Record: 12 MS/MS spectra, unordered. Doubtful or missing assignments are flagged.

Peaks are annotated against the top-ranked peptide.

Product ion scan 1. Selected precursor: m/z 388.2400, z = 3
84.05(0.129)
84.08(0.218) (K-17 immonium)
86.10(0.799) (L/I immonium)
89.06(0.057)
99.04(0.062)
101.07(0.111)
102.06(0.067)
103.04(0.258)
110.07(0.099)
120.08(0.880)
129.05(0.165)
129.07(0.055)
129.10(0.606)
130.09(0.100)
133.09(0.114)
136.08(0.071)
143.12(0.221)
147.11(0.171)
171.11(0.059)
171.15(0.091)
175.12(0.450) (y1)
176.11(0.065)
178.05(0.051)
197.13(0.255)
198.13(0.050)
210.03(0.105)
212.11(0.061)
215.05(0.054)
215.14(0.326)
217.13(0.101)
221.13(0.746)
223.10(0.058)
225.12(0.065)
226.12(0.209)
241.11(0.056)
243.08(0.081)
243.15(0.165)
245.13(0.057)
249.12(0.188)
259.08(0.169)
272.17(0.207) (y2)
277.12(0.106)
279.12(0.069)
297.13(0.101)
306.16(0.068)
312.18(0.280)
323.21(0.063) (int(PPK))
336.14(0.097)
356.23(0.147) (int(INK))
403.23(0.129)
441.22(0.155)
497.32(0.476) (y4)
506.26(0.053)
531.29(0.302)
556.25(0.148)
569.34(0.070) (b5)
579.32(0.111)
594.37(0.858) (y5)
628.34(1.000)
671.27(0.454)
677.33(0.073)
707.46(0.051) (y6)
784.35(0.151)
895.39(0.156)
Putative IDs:
1. (+43.01)-GINKIPPKPR: low

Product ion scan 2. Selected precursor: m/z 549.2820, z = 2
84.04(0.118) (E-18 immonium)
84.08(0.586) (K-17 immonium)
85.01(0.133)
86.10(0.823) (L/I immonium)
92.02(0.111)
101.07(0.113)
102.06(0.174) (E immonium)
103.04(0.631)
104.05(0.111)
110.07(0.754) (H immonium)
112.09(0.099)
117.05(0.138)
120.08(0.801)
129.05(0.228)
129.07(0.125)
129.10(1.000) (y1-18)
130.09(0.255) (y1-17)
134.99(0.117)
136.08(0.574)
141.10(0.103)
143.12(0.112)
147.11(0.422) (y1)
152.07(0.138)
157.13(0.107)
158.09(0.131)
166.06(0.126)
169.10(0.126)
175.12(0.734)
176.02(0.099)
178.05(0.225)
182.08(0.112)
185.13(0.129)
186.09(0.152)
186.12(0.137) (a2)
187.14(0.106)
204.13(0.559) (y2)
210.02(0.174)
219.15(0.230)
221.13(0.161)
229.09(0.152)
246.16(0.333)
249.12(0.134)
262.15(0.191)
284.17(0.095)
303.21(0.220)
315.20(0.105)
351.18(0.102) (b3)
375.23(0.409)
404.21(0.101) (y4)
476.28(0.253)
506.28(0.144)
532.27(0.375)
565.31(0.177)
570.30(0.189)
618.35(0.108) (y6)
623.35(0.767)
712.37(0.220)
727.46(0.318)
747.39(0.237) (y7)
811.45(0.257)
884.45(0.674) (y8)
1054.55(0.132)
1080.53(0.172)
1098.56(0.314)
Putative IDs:
1. (+43.01)-AVHETIAEGK: medium

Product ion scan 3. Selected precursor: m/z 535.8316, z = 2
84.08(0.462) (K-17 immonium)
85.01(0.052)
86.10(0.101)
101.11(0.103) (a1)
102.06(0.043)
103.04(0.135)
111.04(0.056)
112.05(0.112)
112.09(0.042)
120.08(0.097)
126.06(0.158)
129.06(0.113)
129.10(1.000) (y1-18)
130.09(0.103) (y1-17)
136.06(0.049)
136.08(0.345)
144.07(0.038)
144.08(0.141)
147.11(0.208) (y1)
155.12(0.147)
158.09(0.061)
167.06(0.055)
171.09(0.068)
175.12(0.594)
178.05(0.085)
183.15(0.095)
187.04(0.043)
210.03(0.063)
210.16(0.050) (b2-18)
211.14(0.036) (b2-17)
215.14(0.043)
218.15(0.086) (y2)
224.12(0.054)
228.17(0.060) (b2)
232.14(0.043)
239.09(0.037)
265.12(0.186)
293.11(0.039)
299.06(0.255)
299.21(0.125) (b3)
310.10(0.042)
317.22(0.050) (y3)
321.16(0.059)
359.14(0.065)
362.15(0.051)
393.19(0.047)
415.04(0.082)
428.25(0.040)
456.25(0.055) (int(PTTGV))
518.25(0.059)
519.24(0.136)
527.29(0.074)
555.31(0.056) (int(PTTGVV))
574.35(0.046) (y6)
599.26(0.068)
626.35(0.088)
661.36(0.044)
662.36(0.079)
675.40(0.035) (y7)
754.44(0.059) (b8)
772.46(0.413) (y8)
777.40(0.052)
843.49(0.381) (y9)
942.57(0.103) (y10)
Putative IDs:
1. KVAPTTGVVAK: high
From protein: External NADH-ubiquinone oxidoreductase 1, mitochondrial (NDE1, P40215) | Peptide ends: one end was not made by the enzyme | Residues whose order the peaks leave open: T6-V8

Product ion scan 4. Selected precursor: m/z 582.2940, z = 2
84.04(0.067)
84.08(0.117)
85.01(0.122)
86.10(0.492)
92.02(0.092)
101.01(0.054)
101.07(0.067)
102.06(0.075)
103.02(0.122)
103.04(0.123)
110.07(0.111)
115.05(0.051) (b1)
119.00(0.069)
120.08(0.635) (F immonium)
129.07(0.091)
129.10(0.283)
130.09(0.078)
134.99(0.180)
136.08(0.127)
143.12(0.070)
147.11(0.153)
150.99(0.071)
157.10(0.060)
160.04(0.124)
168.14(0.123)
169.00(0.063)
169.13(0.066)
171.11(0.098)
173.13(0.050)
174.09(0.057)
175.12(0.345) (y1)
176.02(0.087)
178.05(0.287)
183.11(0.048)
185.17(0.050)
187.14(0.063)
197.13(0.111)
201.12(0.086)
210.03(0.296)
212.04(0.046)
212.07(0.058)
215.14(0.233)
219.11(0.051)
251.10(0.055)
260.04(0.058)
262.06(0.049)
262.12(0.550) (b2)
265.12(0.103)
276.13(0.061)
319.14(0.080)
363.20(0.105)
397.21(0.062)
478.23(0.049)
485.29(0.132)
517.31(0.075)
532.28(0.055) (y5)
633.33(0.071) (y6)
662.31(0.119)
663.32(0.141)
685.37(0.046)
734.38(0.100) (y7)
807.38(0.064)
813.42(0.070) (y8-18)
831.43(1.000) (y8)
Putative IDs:
1. (+43.01)-AFAPTTVNSGR: medium

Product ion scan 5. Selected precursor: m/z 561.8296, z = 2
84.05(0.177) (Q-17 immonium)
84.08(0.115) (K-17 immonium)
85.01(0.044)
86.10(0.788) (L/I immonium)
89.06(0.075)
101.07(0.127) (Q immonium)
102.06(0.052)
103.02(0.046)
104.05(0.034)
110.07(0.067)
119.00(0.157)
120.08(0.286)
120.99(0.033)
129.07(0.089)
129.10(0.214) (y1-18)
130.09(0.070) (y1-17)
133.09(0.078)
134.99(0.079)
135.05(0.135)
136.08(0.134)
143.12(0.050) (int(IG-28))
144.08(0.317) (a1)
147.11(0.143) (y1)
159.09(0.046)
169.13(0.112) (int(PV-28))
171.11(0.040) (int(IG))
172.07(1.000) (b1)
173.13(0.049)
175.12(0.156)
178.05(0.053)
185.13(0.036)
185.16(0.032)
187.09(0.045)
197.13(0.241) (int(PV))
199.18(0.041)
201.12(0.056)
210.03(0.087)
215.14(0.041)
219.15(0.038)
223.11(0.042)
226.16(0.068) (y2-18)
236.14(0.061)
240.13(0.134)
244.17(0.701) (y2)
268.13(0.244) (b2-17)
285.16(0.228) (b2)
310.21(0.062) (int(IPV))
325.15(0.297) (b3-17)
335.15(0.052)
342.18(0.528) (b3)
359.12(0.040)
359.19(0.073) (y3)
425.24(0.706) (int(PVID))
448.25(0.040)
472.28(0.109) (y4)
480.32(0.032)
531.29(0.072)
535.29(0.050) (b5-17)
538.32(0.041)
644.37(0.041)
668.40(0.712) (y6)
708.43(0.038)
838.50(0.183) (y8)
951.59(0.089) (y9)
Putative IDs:
1. (+43.01)-QIGIPVIDPK: fairly high
From protein: Calcium-transporting ATPase 1 (PMR1, P13586) | Residues whose order the peaks leave open: P5-V6

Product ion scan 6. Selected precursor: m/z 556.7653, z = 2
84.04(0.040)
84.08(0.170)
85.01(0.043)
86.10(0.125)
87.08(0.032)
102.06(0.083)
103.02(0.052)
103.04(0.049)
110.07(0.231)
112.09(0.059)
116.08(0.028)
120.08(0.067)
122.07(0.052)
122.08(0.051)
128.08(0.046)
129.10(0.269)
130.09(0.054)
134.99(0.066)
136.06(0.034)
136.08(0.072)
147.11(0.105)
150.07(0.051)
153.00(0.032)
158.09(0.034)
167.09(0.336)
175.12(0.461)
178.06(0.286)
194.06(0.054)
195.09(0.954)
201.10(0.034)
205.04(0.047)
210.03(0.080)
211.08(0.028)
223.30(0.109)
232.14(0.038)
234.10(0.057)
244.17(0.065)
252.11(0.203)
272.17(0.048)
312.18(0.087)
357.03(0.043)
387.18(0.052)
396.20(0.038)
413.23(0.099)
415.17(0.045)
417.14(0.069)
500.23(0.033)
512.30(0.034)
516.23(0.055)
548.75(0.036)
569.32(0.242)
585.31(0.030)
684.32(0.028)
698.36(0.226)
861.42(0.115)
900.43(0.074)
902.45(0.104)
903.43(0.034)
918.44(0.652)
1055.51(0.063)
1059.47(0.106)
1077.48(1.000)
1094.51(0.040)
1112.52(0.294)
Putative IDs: unknown

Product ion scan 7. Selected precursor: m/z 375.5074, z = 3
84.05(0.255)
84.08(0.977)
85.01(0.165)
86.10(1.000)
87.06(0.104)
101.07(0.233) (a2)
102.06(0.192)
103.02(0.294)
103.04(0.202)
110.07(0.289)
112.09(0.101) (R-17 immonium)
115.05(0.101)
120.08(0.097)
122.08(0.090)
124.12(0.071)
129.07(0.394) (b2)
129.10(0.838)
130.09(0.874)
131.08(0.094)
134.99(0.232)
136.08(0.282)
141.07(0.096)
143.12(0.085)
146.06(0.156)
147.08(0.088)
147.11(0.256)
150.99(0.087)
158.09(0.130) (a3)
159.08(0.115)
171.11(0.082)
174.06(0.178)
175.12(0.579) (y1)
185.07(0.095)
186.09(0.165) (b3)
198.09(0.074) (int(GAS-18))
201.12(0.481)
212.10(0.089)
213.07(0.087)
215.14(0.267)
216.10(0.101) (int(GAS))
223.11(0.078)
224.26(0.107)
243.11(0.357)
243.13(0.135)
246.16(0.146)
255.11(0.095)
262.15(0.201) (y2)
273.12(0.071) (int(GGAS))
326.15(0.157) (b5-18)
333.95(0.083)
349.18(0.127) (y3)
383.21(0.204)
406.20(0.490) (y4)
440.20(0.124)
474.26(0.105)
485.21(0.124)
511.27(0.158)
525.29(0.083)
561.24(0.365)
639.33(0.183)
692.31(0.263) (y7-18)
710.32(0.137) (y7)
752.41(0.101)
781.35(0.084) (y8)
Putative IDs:
1. AGGASAGGW(+3.99)GSSR: fairly high
From protein: ATP-dependent RNA helicase DED1 (DED1, P06634) | Residues whose order the peaks leave open: A1-G2, A4-S5, G7-W9

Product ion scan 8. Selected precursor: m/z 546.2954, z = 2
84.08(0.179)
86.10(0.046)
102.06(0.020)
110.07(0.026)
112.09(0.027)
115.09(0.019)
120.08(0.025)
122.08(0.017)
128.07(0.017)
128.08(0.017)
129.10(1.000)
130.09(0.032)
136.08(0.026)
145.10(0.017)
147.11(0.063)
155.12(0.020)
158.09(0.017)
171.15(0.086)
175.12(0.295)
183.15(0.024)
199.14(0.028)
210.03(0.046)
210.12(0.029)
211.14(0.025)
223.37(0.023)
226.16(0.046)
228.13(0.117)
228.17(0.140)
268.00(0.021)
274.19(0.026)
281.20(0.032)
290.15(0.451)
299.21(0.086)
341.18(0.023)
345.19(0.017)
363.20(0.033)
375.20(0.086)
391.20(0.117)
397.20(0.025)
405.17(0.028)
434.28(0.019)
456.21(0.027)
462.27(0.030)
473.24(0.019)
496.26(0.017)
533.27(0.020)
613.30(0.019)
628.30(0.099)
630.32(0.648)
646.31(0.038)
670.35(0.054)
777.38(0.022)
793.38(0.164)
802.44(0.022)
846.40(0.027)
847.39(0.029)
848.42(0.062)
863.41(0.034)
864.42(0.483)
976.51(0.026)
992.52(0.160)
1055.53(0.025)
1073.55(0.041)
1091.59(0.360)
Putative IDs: no peptide assigned

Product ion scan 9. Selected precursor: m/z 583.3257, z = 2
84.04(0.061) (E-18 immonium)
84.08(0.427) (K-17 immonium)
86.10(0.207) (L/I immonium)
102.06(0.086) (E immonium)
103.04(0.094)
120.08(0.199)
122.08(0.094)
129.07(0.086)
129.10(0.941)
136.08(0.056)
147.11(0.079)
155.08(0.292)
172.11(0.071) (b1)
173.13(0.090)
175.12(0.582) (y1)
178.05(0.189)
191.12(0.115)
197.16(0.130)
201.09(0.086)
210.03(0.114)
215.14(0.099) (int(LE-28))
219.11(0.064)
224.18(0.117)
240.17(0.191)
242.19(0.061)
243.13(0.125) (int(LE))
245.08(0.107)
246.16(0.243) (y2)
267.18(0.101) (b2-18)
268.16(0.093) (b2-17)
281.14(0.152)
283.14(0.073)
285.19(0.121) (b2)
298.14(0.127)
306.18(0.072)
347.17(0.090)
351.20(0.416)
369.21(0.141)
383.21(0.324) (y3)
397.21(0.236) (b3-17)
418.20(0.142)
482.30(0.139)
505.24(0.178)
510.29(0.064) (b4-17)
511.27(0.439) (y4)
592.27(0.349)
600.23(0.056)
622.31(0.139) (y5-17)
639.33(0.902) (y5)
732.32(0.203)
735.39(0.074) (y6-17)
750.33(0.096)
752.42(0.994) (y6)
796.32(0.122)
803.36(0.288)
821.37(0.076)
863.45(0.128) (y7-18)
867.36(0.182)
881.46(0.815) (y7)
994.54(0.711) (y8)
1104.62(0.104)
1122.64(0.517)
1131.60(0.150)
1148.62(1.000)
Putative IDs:
1. (+43.01)-KLEIQQHAR: fairly high
From protein: Large ribosomal subunit protein eL43A (RPL43A, P0CX25) | Residues whose order the peaks leave open: none

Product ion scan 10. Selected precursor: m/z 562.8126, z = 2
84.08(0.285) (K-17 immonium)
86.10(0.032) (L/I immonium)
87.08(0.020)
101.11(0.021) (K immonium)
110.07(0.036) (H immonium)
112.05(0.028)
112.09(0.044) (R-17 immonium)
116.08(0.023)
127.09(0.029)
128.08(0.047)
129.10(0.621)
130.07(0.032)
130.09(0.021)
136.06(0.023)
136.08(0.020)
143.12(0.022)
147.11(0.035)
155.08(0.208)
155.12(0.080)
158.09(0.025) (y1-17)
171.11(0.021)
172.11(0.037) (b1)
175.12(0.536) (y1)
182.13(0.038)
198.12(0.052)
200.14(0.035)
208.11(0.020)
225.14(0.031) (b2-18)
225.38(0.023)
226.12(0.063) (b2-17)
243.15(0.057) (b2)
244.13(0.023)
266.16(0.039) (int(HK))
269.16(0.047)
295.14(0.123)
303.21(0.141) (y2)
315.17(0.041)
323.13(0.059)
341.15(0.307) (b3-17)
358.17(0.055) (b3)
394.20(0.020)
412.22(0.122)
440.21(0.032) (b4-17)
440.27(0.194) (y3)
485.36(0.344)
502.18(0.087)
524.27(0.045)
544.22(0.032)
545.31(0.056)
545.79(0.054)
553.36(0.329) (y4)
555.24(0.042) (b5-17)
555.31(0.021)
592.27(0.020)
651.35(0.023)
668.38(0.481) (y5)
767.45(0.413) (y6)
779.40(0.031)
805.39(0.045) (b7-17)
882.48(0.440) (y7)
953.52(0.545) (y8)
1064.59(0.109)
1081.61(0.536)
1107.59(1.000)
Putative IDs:
1. (+43.01)-KADVDLHKR: fairly high
From protein: Small ribosomal subunit protein uS13A (RPS18A, P0CX55) | Residues whose order the peaks leave open: none

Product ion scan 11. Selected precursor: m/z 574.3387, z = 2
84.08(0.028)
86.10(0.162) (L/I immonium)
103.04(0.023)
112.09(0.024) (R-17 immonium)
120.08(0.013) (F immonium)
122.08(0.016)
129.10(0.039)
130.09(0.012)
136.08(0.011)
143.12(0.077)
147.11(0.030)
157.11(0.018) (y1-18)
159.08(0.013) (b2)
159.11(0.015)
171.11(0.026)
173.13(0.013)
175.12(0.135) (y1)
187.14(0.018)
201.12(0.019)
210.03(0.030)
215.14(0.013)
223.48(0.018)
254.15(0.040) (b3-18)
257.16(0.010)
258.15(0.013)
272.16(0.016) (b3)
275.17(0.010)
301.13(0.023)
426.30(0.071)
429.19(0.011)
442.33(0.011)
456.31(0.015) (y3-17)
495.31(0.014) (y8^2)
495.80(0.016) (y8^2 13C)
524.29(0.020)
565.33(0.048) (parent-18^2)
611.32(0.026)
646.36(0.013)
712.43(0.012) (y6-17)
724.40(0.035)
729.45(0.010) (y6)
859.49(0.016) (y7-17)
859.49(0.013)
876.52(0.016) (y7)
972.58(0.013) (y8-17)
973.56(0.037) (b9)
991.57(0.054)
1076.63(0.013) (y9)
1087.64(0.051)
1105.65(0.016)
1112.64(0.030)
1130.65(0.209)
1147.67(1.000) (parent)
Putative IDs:
1. ASLFAQGK(+14.02)RR: medium
2. ASLFAQGKR(+14.02)R: very low
Too few site-determining ions to place the modification firmly.
From protein: Large ribosomal subunit protein eL42A (RPL42A, P0CX27)

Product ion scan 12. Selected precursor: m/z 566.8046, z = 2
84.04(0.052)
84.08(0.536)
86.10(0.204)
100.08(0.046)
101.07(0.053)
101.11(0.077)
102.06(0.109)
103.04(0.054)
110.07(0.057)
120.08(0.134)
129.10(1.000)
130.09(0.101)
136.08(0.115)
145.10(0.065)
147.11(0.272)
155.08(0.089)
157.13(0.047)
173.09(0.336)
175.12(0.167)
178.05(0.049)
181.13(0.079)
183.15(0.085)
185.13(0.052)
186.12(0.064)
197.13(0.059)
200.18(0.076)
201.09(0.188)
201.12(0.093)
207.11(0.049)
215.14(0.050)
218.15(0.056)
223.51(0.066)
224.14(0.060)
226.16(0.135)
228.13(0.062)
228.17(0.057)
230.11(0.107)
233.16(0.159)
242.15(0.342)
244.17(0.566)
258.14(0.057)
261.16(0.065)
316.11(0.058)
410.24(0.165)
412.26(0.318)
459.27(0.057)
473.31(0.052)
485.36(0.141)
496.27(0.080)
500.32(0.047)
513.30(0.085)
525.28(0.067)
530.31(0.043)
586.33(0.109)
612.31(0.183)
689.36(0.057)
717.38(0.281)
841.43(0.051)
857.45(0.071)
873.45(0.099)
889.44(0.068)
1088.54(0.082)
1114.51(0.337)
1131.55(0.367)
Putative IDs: none found

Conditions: The study's record names Chlamydomonas reinhardtii and Saccharomyces cerevisiae. Cleaved with trypsin. Instrument used: Q Exactive HF. Fragments with a clear isotope pattern were recalculated as singly charged ions.